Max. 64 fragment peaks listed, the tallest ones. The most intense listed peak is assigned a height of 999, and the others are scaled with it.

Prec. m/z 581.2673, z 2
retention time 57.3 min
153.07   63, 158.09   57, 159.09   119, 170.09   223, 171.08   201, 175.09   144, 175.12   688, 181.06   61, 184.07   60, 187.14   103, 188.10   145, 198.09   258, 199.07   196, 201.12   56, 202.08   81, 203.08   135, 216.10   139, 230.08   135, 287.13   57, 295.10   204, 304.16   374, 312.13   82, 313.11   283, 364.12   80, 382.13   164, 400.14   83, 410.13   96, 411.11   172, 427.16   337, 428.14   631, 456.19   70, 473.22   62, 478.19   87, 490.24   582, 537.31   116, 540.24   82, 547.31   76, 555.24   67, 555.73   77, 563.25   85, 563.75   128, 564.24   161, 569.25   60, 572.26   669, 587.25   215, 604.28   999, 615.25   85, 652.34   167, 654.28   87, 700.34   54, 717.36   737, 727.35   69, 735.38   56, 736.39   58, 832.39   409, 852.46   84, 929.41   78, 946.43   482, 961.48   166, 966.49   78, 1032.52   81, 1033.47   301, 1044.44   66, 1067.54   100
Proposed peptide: QSNDLNWER
Estimated confidence: almost certain, 99%
Error: -0.9 ppm
Cleavages seen: 8 of 8
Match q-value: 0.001
Neutral mass: 1160.520 Da
Residues the ladder does not order: none
Ion assignments: 175.12 (y1) | 304.16 (y2) | 490.24 (y3) | 604.28 (y4) | 717.36 (y5) | 832.39 (y6) | 946.43 (y7) | 1033.47 (y8) | 216.10 (b2) | 158.09 (y1-NH3) | 287.13 (y2-NH3) | 473.22 (y3-NH3) | 587.25 (y4-NH3) | 700.34 (y5-NH3) | 929.41 (y7-NH3) | 198.09 (b2-H2O) | 199.07 (b2-NH3) | 312.13 (b3-H2O) | 313.11 (b3-NH3) | 427.16 (b4-H2O) | 428.14 (b4-NH3) | 540.24 (b5-H2O) | 654.28 (b6-H2O) | 188.10 (a2) | 572.26 (precursor-H2O 2+) | 184.07 (int(SN-H2O)) | 202.08 (int(SN)) | 230.08 (int(ND)) | 159.09 (imm. W)

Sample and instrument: Protease for the digest: trypsin. The mass spectrometer used for acquisition was Q Exactive.